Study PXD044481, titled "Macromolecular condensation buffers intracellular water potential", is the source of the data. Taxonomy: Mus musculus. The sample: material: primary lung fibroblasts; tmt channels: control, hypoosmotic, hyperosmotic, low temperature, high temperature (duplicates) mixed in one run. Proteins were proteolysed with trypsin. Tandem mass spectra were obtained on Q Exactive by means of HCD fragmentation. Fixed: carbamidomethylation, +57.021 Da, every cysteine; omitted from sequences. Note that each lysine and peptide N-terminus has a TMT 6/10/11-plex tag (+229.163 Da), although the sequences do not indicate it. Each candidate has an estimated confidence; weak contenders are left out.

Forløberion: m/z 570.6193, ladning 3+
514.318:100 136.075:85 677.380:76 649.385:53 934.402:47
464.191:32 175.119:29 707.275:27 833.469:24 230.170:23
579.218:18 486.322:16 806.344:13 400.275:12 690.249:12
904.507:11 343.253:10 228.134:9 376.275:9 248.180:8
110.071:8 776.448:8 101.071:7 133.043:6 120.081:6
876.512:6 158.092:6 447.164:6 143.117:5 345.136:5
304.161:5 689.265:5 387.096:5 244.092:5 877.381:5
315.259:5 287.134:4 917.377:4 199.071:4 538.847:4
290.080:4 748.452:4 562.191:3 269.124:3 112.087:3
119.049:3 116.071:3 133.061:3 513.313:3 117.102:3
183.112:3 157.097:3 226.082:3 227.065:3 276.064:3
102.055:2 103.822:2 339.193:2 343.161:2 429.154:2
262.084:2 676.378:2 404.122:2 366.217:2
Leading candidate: LGNYVGAVQDCER
Posterior probability: 0.99
PTMs: only the fixed ones
Formula: C69[13C]4H117N20[15N]O24S
Calculated mass: 1708.8406 Da
Explained intensity: 89%
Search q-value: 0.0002
Organism: Mus musculus
Order not shown by the fragments: none
Assigned peaks:
101.071 → imm(Q)
102.055 → imm(E)
112.087 → imm(R-NH3)
133.043 → imm(C(cam))
136.075 → imm(Y)
157.097 → internal VG
158.092 → y1-NH3
175.119 → y1
228.134 → internal VQ
230.170 → cleaved tag
244.092 → internal QD
262.084 → internal CE-CO
276.064 → internal DC
287.134 → y2-NH3
290.080 → internal CE
304.161 → y2
315.259 → a1
343.161 → internal VQD
343.253 → b1
345.136 → y5-H2O(2+)
400.275 → b2
404.122 → internal QDC
447.164 → y3-NH3
464.191 → y3
486.322 → a3
514.318 → b3
562.191 → y4-NH3
579.218 → y4
649.385 → a4
677.380 → b4
689.265 → y5-H2O
690.249 → y5-NH3
707.275 → y5
748.452 → a5
776.448 → b5
806.344 → y6
833.469 → b6
876.512 → a7
877.381 → y7
904.507 → b7
917.377 → y8-NH3
934.402 → y8